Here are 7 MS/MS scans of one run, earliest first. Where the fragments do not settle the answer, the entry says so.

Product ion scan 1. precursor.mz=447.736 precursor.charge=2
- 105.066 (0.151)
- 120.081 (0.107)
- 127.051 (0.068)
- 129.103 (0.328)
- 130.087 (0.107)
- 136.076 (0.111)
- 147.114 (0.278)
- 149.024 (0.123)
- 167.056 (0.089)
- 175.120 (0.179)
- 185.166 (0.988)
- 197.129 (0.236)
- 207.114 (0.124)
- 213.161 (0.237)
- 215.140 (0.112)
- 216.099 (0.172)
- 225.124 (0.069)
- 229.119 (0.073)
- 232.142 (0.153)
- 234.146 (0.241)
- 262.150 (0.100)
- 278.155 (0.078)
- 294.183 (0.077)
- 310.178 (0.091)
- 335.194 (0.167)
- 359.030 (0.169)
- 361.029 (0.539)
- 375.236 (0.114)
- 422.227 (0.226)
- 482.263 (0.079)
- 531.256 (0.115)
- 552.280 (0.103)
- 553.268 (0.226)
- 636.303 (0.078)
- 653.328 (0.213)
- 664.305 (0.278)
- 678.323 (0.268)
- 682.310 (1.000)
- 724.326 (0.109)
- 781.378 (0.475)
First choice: IVEMSTSK (high, 99%)
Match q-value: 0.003
Assigned peaks: 129.103: y1-H2O+ | 130.087: y1-NH3+ | 147.114: y1+ | 185.166: a2+ | 213.161: b2+ | 229.119: VE internal | 234.146: y2+ | 335.194: y3+ | 422.227: y4+ | 553.268: y5+ | 664.305: y6-H2O+ | 682.310: y6+ | 781.378: y7+

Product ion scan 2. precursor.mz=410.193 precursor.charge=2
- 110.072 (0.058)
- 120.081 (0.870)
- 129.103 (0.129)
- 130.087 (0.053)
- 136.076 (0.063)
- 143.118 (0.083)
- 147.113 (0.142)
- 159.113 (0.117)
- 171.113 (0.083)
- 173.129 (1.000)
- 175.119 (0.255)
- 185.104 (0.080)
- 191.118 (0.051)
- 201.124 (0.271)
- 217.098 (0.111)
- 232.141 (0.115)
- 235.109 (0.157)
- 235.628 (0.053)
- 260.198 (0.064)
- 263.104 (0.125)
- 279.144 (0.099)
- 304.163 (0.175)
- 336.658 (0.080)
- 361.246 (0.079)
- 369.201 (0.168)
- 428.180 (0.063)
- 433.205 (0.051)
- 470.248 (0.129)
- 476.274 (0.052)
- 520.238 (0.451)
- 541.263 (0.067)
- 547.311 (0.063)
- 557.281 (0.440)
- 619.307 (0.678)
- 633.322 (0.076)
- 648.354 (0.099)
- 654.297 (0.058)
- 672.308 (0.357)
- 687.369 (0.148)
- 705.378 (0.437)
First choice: FDSTHGR (fairly high, 95%)
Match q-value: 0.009
Assigned peaks: 110.072: imm(H) | 120.081: imm(F) | 175.119: y1+ | 232.141: y2+ | 235.109: a2+ | 235.628: y4++ | 263.104: b2+ | 279.144: y5++ | 336.658: y6++ | 369.201: y3+ | 470.248: y4+ | 557.281: y5+ | 654.297: y6-H2O+ | 672.308: y6+

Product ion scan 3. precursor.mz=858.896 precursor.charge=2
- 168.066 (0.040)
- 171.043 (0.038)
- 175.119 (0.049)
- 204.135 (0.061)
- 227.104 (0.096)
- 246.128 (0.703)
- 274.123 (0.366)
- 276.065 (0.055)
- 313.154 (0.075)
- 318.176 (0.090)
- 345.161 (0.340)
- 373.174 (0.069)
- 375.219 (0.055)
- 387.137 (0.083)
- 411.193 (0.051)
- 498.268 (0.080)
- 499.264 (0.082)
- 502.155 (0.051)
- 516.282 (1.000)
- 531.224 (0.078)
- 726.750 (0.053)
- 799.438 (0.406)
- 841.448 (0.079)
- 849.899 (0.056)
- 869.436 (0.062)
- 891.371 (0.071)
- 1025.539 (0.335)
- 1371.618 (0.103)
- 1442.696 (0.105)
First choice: unassigned

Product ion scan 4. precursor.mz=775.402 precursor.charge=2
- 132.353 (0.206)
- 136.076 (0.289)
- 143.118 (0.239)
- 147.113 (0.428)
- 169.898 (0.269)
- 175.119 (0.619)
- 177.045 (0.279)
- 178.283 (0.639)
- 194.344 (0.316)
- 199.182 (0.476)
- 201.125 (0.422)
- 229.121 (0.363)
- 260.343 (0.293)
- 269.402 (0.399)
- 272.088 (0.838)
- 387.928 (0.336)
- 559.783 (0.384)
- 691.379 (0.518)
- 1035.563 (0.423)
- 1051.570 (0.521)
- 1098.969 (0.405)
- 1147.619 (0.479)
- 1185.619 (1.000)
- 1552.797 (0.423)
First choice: unidentified

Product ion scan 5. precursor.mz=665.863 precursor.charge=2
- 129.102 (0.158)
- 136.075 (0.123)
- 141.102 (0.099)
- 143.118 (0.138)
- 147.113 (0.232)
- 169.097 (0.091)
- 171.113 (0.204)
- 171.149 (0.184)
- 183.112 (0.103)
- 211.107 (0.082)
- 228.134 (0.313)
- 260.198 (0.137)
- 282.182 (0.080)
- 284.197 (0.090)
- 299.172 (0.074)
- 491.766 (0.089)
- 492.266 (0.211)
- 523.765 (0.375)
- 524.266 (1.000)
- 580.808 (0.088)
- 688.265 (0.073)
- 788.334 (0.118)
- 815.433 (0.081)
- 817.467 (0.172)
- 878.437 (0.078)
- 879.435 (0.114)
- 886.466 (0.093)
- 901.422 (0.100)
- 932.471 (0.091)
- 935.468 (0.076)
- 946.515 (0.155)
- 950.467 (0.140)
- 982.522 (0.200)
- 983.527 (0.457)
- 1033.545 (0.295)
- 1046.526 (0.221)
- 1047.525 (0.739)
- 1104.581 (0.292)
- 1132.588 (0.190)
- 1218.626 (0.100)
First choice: unidentified

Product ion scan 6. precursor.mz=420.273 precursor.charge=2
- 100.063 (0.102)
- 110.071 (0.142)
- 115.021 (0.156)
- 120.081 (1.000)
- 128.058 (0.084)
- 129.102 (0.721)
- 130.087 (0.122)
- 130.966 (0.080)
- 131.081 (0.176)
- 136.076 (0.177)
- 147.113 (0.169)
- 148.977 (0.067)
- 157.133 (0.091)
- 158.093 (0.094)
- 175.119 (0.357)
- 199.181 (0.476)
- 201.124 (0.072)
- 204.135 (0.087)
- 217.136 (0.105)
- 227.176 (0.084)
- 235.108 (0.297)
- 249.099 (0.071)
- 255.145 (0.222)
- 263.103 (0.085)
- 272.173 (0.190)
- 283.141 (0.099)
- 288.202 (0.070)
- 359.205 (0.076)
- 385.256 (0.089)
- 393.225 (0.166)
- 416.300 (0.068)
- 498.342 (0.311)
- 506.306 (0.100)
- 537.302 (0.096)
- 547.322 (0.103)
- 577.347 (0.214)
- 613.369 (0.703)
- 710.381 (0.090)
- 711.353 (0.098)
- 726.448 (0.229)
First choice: none found

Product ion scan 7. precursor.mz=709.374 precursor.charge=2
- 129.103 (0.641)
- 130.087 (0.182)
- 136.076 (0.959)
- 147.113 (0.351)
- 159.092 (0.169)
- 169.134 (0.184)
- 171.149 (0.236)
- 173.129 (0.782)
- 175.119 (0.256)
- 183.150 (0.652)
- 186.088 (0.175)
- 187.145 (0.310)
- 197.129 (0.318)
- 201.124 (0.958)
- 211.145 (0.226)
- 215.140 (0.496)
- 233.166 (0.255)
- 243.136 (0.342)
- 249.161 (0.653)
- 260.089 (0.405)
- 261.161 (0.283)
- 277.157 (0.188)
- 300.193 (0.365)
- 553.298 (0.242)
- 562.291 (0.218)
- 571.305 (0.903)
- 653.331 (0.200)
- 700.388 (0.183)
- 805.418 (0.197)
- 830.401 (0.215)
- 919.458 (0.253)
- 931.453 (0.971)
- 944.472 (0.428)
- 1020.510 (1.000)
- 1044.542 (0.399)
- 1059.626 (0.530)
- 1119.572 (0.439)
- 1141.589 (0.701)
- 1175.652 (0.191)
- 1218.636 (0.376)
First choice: LYPLTNYTFGTK (fairly high, 95%)
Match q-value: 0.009
Assigned peaks: 129.103: y1-H2O+ | 130.087: y1-NH3+ | 136.076: imm(Y) | 147.113: y1+ | 249.161: a2+ | 277.157: b2+ | 553.298: y5+ | 562.291: y10-H2O++ | 571.305: y10++ | 830.401: y7+ | 931.453: y8+ | 1044.542: y9+ | 1141.589: y10+

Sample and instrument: Protein cleavage by trypsin. Instrument | Orbitrap Fusion Lumos.